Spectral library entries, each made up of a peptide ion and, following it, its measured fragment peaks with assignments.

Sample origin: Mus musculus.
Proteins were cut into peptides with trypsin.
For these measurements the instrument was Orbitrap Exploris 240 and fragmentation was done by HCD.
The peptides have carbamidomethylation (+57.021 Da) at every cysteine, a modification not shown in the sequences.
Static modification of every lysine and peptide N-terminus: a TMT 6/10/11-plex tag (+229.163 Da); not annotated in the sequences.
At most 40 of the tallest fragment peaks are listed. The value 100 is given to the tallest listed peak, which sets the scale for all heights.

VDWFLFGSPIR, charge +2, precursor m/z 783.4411
110.071 | 25.9; 120.081 | 52.8 (Imm-F)
136.075 | 10.6; 175.119 | 32.8 (y1)
176.166 | 5.9; 183.149 | 18.9 (PI-CO internal)
208.998 | 6.3; 211.144 | 14.6 (PI internal)
230.169 | 13.0 (tag ion); 230.178 | 40.4
301.250 | 18.3 (a1); 329.245 | 20.4 (b1)
343.254 | 6.3; 368.229 | 29.3 (y3-NH3)
376.275 | 17.1; 385.255 | 7.0 (y3)
444.272 | 59.5 (b2); 473.329 | 7.7
529.309 | 9.4 (y5); 602.355 | 6.5 (a3)
630.351 | 20.1 (b3); 676.376 | 10.2 (y6)
749.425 | 7.8; 755.411 | 6.9
774.937 | 5.6 (parent-NH3²⁺); 777.419 | 36.4 (b4)
789.461 | 8.4 (y7); 890.504 | 33.7 (b5)
936.530 | 16.1 (y8); 1037.569 | 12.6 (b6)
1094.589 | 10.4 (b7); 1122.607 | 59.0 (y9)
1153.632 | 7.7 (a8); 1163.615 | 6.4 (b8-H2O)
1181.624 | 13.3 (b8); 1237.635 | 22.0 (y10)
1336.701 | 9.2; 1389.729 | 6.3
1390.722 | 10.9; 1407.741 | 100.0
ID confidence: 99%

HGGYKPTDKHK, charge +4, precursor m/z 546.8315
110.071 | 3.7 (Imm-H); 155.126 | 4.0
158.136 | 5.5; 159.133 | 5.9
176.160 | 5.5; 230.170 | 31.2 (tag ion)
367.228 | 6.1 (b1); 376.275 | 8.6 (y1)
435.799 | 21.9 (y3²⁺); 501.299 | 8.4 (b5²⁺)
513.334 | 4.1 (y2); 536.075 | 3.2
592.363 | 11.1 (y6²⁺); 594.351 | 3.5
603.683 | 2.6 (b10³⁺); 606.699 | 12.9 (y10³⁺)
609.686 | 4.0; 624.021 | 3.3
652.385 | 11.1; 657.863 | 17.7 (b8²⁺)
670.059 | 2.9; 670.391 | 6.9
675.731 | 4.0; 676.065 | 51.5
676.398 | 100.0; 712.467 | 2.9
713.465 | 4.6; 830.484 | 3.8
830.982 | 8.3; 835.462 | 3.3
899.013 | 2.9; 899.512 | 8.0
909.545 | 6.0 (y10²⁺); 926.020 | 3.8
926.518 | 5.7; 934.531 | 15.2
935.531 | 20.1; 938.536 | 8.1
1157.595 | 3.9; 1183.719 | 2.7 (y6)
ID confidence: 99%

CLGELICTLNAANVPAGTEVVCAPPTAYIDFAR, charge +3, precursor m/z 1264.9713
136.075 | 11.9 (Imm-Y); 138.055 | 9.0
175.118 | 12.3 (y1); 186.087 | 9.8 (NA internal)
230.169 | 9.6 (tag ion); 309.155 | 9.0
393.224 | 34.8 (y3); 438.198 | 11.6
456.208 | 22.0 (PAGTE internal); 458.261 | 20.3
473.327 | 20.3; 503.284 | 9.0 (b2)
537.265 | 9.9; 555.276 | 20.9 (PAGTEV internal)
575.797 | 16.6 (y10²⁺); 636.336 | 11.0
654.345 | 10.2; 689.347 | 39.2 (b4)
737.881 | 58.0; 784.397 | 11.3 (y6)
802.431 | 67.4 (b5); 879.955 | 13.2
915.515 | 79.2 (b6); 961.428 | 11.1
1053.534 | 11.2 (y9); 1075.545 | 24.2 (b7)
1133.564 | 9.3 (y10-NH3); 1150.587 | 100.0 (y10)
1158.582 | 14.8 (b8-H2O); 1176.593 | 23.1 (b8)
1221.624 | 20.5 (y11); 1289.679 | 13.5 (b9)
1381.654 | 29.6 (y12); 1403.721 | 16.2 (b10)
1474.758 | 10.4 (b11); 1480.723 | 22.8 (y13)
1579.791 | 9.0 (y14); 1659.834 | 13.7 (b13)
1758.905 | 11.3 (b14); 2034.995 | 16.5 (y19)
ID confidence: 99%